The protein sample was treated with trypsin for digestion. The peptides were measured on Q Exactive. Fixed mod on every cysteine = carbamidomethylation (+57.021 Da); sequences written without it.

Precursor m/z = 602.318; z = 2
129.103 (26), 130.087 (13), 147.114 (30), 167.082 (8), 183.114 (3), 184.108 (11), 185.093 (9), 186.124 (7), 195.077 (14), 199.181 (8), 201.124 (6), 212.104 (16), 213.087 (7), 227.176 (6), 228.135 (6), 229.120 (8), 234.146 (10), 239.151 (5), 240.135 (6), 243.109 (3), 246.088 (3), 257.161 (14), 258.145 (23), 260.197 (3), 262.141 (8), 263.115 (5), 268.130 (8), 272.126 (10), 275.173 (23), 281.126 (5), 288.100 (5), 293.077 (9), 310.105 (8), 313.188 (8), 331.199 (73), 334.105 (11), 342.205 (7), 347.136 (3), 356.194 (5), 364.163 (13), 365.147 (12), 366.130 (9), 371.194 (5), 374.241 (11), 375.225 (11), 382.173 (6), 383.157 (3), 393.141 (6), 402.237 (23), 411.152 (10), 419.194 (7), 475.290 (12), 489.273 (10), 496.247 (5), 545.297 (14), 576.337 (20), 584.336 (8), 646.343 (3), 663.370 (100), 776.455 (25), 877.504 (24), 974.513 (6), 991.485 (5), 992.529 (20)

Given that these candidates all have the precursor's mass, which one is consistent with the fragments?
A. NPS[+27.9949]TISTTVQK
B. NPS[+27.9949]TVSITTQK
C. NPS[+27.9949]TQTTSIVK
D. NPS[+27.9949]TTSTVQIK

(A)

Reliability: 90%
What each peak is:
- y1+, 147.114
- y2+, 275.173
- y3+, 374.241
- y4+, 475.290
- y5+, 576.337
- y6+, 663.370
- y7+, 776.455
- y8+, 877.504
- y9+, 992.529
- y10++, 545.297
- b2+, 212.104
- y1-H2O+, 129.103
- y1-NH3+, 130.087
- y2-H2O+, 257.161
- y2-NH3+, 258.145
- y6-NH3+, 646.343
- y9-H2O+, 974.513
- b2-NH3+, 195.077
- b3-NH3+, 310.105
- b4-NH3+, 411.152
- a2+, 184.108
- IS-H2O internal, 183.114
- PS[+27.9949]-CO internal, 185.093
- IS internal, 201.124
- PS[+27.9949] internal, 213.087
- VQ internal, 228.135